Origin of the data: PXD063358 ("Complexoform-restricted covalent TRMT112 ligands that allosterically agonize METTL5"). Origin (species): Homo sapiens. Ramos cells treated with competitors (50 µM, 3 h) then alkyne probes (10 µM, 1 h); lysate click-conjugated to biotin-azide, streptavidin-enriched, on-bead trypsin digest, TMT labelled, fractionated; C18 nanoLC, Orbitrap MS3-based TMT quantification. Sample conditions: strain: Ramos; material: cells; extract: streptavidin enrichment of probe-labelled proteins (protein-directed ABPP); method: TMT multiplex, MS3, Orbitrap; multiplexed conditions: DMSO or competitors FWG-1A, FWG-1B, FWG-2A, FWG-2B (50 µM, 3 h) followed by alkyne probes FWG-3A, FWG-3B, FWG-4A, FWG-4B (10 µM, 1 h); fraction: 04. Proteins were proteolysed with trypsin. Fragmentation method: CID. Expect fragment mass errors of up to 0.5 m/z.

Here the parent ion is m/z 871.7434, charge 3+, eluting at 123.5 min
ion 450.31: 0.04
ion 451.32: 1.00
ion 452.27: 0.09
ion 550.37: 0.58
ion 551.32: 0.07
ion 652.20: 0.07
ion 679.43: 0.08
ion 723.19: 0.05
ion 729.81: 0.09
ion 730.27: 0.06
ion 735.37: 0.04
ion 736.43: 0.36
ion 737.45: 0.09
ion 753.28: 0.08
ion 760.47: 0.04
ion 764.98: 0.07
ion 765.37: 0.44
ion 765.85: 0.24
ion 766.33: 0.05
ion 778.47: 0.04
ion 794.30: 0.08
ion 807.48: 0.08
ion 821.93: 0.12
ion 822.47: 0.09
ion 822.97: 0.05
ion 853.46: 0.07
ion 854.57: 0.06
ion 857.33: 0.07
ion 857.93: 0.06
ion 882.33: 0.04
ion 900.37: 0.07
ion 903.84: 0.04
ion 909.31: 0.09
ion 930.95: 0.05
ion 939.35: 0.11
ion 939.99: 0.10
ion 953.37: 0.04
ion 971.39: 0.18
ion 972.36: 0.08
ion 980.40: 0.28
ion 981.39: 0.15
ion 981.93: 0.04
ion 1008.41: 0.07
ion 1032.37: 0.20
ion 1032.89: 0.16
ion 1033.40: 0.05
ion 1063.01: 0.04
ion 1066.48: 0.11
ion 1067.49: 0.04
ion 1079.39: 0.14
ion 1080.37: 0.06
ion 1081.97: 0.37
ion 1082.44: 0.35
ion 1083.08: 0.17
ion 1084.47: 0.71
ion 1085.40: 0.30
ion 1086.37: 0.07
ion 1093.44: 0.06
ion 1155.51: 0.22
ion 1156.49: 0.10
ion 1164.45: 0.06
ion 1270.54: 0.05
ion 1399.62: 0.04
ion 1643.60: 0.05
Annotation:
mz,ion
451.32,y1
1084.47,b9
550.37,y2
765.37,y11^2
1081.97,b19^2
736.43,y4
1085.40,b9 iso1
1155.51,b10
1032.37,b18^2
971.39,b8
821.93,y12^2
1066.48,b9-H2O
939.35,b16^2
1156.49,b10 iso1
737.45,y4 iso1
729.81,y10^2
452.27,y1 iso1
807.48,y5
679.43,y3
753.28,b6
972.36,b8 iso1
652.20,b5
551.32,y2 iso1
900.37,b7
764.98,b13^2
857.33,y13^2
1643.60,b14
1270.54,b11
882.33,b7-H2O
981.93,y15^2
735.37,b6-H2O
1067.49,b9-H2O iso1
903.84,b15^2
1399.62,b12
953.37,b8-H2O
1063.01,y16^2
Best match: DFPEYTFAIADEEDYAGEVK[TMTpro] (confidence 0.99)
Modifications: a TMTpro tag on K20
Formula: C113[13C]7H170N22[15N]2O41
Error: -1.8 ppm
Share of listed intensity explained: 69%
Protein's organism: Homo sapiens
Precursor neutral mass: 2612.208 Da
Order taken from the database: D1-E4